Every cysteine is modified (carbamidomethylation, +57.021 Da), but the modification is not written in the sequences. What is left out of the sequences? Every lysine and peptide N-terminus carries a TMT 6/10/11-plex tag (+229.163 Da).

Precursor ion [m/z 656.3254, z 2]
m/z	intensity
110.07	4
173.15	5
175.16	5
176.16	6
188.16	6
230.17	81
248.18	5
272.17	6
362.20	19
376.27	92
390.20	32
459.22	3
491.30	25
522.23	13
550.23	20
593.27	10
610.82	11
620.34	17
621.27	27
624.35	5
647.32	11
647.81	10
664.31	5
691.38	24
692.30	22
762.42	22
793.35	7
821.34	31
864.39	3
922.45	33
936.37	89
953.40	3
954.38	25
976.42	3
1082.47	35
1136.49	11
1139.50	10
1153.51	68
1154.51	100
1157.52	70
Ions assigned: 376.27 is y1, 491.30 is y2, 620.34 is y3, 691.38 is y4, 762.42 is y5, 922.45 is y6, 390.20 is b1, 550.23 is b2, 621.27 is b3, 692.30 is b4, 821.34 is b5, 936.37 is b6, 362.20 is a1, 522.23 is a2, 593.27 is a3, 664.31 is a4, 793.35 is a5, 647.32 is p-H2O++, 647.81 is p-NH3++, 230.17 is whole tag
Proposed sequence: CCAAEDK (99%)
Mods: only the fixed ones
Elemental formula: C47[13C]8H92N12[15N]2O18S2
Calculated monoisotopic mass: 1310.6365 Da
Precursor mass error: -0.2 ppm
Intensity explained: 61%
Cleavages seen: 6 of 6
Taxon: Felis catus
Residues the ladder does not order: none

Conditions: Species of origin: Felis catus. Recorded for this sample: material: kidney cortex. The digestion used trypsin. Acquisition instrument: Orbitrap Fusion Lumos.